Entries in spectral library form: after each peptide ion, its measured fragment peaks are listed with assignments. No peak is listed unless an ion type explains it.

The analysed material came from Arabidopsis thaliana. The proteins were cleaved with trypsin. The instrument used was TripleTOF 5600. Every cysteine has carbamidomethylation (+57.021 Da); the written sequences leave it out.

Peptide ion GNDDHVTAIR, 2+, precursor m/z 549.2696
110.071 : 26 (immonium H)
158.093 : 9 (y(1)-NH3)
175.121 : 21 (y(1))
253.093 : 14 (internal DH)
271.174 : 14 (y(2)-NH3)
359.238 : 24 (y(3))
368.124 : 18 (internal DDH)
460.289 : 100 (y(4))
463.739 : 12 (y(8)++)
539.185 : 45 (b(5))
559.357 : 74 (y(5))
620.237 : 11 (b(6)-H2O)
638.253 : 14 (b(6))
696.418 : 38 (y(6))
739.298 : 12 (b(7))
793.315 : 9 (b(8)-NH3)
811.443 : 17 (y(7))
926.459 : 12 (y(8))
Estimated confidence: high

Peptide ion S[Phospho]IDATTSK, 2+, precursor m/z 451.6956
130.087 : 4 (y(1)-NH3)
147.115 : 4 (y(1))
183.111 : 5 (b(2)-H3PO4)
216.135 : 5 (y(2)-H2O)
234.145 : 15 (y(2))
253.097 : 5 (a(2))
270.109 : 8 (internal DAT-H2O)
288.121 : 4 (internal DAT)
298.142 : 13 (b(3)-H3PO4)
335.194 : 15 (y(3))
402.711 : 15 (precursor-H3PO4++)
436.240 : 18 (y(4))
489.267 : 4 (y(5)-H2O)
507.277 : 25 (y(5))
604.289 : 10 (y(6)-H2O)
622.304 : 100 (y(6))
735.383 : 6 (y(7))
Estimated confidence: high